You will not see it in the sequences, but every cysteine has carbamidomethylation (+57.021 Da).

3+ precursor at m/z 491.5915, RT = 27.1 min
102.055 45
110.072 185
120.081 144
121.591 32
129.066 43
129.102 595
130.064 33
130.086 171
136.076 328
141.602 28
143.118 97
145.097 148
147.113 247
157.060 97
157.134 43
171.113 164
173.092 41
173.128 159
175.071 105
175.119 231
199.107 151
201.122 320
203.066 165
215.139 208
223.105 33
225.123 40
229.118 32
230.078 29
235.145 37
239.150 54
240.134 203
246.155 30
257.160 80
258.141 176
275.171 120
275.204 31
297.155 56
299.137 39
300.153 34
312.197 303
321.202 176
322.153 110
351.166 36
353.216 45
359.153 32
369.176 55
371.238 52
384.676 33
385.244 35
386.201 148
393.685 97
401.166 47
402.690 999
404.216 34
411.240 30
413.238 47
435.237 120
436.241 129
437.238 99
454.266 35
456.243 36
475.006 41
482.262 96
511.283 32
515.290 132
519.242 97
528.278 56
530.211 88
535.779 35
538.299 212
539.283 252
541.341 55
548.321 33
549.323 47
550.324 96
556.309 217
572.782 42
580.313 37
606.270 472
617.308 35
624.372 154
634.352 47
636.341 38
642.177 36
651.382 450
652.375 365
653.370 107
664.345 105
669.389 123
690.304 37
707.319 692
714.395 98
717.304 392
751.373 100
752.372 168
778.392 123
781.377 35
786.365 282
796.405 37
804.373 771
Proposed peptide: QKELGLPTSDEQK (99%)
Modified residues: none
Mass error: +0.6 ppm
Matched intensity: 57%
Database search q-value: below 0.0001
Species: Nasonia vitripennis
Measured neutral mass: 1471.753 Da
Stretches of unproven order: Q1-K2, L4-G5
Fragment annotation:
| m/z | ion |
|---|---|
| 102.06 | imm. E |
| 120.08 | b2-H2O++ |
| 129.10 | y1-H2O |
| 130.09 | y1-NH3 |
| 143.12 | internal-LG-CO |
| 147.11 | y1 |
| 171.11 | internal-LG |
| 175.07 | internal-SD-CO |
| 199.11 | internal-PT |
| 203.07 | internal-SD |
| 239.15 | b2-H2O |
| 240.13 | b2-NH3 |
| 257.16 | b2 |
| 258.14 | y2-NH3 |
| 275.17 | y2 |
| 300.15 | internal-ELG |
| 369.18 | b3-NH3 |
| 386.20 | b3 |
| 393.69 | y7-H2O++ |
| 401.17 | internal-PTSD |
| 402.69 | y7++ |
| 404.22 | y3 |
| 413.24 | internal-ELGL |
| 482.26 | b4-NH3 |
| 519.24 | y4 |
| 530.21 | internal-PTSDE |
| 535.78 | y10-NH3++ |
| 538.30 | b5-H2O |
| 539.28 | b5-NH3 |
| 556.31 | b5 |
| 606.27 | y5 |
| 651.38 | b6-H2O |
| 664.35 | y12-NH3++ |
| 669.39 | b6 |
| 707.32 | y6 |
| 786.37 | y7-H2O |
| 804.37 | y7 |

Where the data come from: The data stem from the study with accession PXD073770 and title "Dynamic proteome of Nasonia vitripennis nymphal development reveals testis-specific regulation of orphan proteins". Biological source: Nasonia vitripennis. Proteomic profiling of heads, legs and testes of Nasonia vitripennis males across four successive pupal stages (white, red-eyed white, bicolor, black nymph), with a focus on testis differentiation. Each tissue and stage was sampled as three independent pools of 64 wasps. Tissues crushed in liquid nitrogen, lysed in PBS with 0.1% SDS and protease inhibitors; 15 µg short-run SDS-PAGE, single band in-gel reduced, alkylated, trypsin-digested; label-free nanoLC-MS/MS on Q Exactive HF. The peptides come from proteins digested with trypsin. The mass spectrometer was Q Exactive HF.